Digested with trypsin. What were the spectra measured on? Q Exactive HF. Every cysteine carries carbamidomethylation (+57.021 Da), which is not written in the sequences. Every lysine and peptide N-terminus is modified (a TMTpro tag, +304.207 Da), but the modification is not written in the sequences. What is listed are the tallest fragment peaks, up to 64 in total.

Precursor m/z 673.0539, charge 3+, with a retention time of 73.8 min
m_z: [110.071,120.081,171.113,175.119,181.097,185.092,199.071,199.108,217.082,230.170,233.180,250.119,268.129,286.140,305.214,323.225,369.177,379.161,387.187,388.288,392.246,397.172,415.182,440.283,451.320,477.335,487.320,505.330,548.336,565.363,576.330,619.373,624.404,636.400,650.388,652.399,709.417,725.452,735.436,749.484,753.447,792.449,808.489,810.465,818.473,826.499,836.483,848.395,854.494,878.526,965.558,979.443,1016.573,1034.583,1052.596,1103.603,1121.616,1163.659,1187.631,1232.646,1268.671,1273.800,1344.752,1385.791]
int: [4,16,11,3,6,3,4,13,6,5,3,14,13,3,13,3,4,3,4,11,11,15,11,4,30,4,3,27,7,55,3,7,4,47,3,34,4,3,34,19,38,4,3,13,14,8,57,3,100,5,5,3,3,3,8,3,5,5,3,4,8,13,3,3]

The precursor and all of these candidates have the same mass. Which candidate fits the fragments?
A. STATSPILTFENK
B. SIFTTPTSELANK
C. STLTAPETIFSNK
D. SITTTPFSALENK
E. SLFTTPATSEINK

Selected: B, SIFTTPTSELANK. Ion types: b and y; matched: 3 for A, 14 for B, 4 for C, 8 for D and 8 for E.

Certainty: firm, 99%
Ions assigned: 120.081 is imm. F, 171.113 is TP-CO internal, 181.097 is TP-H2O internal, 199.071 is SE-H2O internal, 199.108 is TP internal, 217.082 is SE internal, 268.129 is PTS-H2O internal, 286.140 is PTS internal, 305.214 is intact tag, 387.187 is TPTS internal, 392.246 is b1, 415.182 is PTSE internal, 451.320 is y1, 477.335 is a2, 487.320 is b2-H2O, 505.330 is b2, 548.336 is y2-NH3, 565.363 is y2, 619.373 is y3-NH3, 624.404 is a3, 636.400 is y3, 652.399 is b3, 725.452 is a4, 735.436 is b4-H2O, 749.484 is y4, 753.447 is b4, 826.499 is a5, 836.483 is b5-H2O, 854.494 is b5, 878.526 is y5, 965.558 is y6, 1034.583 is b7-H2O, 1052.596 is b7, 1121.616 is b8-H2O, 1163.659 is y8, 1268.671 is b9